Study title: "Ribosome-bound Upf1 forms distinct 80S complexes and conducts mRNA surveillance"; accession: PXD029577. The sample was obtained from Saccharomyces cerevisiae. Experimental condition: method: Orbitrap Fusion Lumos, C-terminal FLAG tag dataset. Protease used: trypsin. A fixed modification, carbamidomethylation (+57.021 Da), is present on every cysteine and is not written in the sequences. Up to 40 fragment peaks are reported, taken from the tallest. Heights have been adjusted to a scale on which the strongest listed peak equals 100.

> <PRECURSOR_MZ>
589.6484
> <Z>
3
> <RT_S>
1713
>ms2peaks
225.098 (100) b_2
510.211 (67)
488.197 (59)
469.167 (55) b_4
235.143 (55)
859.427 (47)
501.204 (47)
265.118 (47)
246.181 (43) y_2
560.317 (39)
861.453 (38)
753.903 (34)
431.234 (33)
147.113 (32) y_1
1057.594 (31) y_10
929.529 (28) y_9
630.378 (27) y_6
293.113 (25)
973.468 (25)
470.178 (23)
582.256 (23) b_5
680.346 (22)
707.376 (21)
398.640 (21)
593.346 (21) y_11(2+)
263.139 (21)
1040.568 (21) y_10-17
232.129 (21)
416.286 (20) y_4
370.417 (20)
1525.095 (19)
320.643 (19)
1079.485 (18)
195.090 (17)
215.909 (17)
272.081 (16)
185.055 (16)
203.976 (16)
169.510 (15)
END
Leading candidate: SHEDLKQGEIVDGIVK
Confidence in the match: 0.99
Formula: C76H127N21O27; Backbone bonds with an ion: 9 of 15; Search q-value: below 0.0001; From protein: rRNA biogenesis protein RRP5 (RRP5, Q05022); Observed mass: 1765.923 Da; Order not fixed by the main ion series: S1-H2, E3-D4, G8-I10, V11-D12, G13-I14